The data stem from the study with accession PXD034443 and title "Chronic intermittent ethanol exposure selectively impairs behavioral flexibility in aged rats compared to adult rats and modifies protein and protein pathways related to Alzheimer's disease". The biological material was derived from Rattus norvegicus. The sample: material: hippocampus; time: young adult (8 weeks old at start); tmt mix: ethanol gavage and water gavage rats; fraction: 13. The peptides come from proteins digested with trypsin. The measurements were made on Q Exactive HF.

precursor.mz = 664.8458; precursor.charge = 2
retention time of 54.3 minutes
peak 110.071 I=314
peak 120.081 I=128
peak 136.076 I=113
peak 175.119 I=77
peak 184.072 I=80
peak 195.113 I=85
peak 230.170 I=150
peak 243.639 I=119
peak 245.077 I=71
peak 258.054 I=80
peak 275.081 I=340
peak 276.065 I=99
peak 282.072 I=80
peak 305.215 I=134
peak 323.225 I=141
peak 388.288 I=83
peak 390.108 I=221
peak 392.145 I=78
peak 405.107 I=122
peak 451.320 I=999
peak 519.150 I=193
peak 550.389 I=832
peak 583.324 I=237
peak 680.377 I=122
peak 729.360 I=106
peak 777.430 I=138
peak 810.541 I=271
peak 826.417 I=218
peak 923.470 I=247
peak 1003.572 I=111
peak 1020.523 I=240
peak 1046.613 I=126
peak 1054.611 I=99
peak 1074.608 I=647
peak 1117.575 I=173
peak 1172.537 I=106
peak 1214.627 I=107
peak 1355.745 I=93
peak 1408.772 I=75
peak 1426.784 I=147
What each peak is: 120.08: immonium F, 245.08: int. DE, 258.05: b2-NH3, 275.08: b2, 276.07: int. C[+57.0215]D, 305.22: intact tag, 390.11: b3, 392.15: int. DEF, 405.11: int. C[+57.0215]DE, 451.32: y1, 519.15: b4, 550.39: y2, 810.54: y4, 1054.61: y6
Proposed peptides:
1. NC[+57.0215]DEFLVK[+304.2071] (prob. 0.99)
PTMs: carbamidomethylation on C2 and a TMTpro tag on K8; Monoisotopic mass: 1327.6767 Da; Share of listed intensity explained: 47%; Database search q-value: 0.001; Taxon: Rattus norvegicus